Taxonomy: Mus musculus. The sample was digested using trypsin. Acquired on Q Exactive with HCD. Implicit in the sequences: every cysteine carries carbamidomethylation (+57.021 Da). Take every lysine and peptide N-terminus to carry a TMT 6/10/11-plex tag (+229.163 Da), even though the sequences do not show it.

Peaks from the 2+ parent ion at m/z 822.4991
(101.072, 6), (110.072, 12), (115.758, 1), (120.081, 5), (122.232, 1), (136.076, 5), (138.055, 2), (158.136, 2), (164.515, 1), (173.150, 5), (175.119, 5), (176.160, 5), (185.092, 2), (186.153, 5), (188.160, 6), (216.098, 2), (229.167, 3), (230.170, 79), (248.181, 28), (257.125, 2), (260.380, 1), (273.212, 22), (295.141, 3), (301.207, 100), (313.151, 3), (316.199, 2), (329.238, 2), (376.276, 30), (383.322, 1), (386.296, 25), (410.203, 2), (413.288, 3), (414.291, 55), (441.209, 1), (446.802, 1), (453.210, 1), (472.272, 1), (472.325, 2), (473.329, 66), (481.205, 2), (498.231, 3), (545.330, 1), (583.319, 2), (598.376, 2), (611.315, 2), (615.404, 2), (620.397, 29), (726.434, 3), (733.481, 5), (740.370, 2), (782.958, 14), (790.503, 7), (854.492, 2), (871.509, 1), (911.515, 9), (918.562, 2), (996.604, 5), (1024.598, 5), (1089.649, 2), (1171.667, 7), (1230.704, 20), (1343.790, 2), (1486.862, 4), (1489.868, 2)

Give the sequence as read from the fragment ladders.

Charge 2+ and m/z 822.4991 put the neutral mass of the precursor at 1642.984 Da.

The y-ion series, read from the C-terminus, with a start of 19.018 (water plus a proton):
y1 376.276: +357.258 = K(+229.16)
y2 473.329: +97.053 = P
y3 620.397: +147.068 = F
y4 733.481: +113.084 = L/I
y? 1230.704: +497.223 = residues left unassigned
y? 1343.790: +113.086 = L/I
Subtracting the last y ion from MH+: 300.20 = A with the terminal +229.16

b series, read from the N-terminus, beginning at a proton (1.007):
b1 301.207: +300.200 = A with the terminal +229.16
b2 414.291: +113.084 = L/I
b3 545.330: +131.039 = M
b? 911.515: +366.185 = residues left unassigned
b? 1024.598: +113.083 = L/I
b? 1171.667: +147.069 = F
From the last b ion to the whole peptide (MH+ - H2O): 454.31 = tentatively K(+229.16) + P, order unknown

That gives ALM<366.185>LFPK; these steps do not settle the rest. L = Leu or Ile.

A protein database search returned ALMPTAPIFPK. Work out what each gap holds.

366.185 Da is PTAP, whose residues add up to 366.190.
Whole peptide: calculated 1642.989 Da, measured 1642.984.

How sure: 0.98
Peak assignments: imm(F) 120.081; intact tag 230.170; a1 273.212; b1 301.207; y1 376.276; a2 386.296; b2 414.291; y2 473.329; b3 545.330; y3 620.397; y4 733.481; b7 911.515; a8 996.604; b8 1024.598; b9 1171.667; y9 1230.704; y10 1343.790